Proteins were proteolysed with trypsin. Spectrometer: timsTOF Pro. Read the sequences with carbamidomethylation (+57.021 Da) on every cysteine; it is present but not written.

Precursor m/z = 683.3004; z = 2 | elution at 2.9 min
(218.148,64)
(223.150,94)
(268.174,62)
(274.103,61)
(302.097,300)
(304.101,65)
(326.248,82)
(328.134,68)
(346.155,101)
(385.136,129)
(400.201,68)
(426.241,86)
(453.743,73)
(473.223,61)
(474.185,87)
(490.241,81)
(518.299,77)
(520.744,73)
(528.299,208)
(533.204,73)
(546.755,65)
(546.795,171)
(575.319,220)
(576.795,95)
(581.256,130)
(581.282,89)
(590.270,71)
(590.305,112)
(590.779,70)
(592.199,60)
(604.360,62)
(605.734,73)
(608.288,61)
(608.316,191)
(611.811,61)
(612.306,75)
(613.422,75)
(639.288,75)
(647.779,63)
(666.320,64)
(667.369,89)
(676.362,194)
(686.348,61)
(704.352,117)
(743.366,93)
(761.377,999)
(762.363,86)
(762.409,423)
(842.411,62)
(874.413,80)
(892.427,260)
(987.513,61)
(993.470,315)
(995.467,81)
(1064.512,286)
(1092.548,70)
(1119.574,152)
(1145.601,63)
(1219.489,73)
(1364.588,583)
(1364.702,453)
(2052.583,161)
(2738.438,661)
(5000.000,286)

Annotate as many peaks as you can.
- y8, 761.377
- y10, 993.470
- b3, 302.097
- y11, 1064.512
- y9, 892.427
- y6, 575.319
- y12-H2O++, 581.256
- y7, 704.352
- y8-H2O, 743.366
- b5, 474.185
- y9-H2O, 874.413
- y5, 518.299
- b13, 1219.489
- y12++, 590.270
- y2, 218.148
- y13++, 647.779
- a3, 274.103
- y7-H2O, 686.348

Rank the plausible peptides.
ADDATMGEGGDKAK
ID confidence: very high
Lower-ranked matches: nothing close

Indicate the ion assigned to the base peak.
For m/z 761.377, the assignment is y8: the last 8 residues (GEGGDKAK), charge 1+.

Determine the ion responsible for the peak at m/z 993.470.
For m/z 993.470, the assignment is y10: the last 10 residues (TMGEGGDKAK), charge 1+.

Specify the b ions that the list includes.
b3, b5 and b13.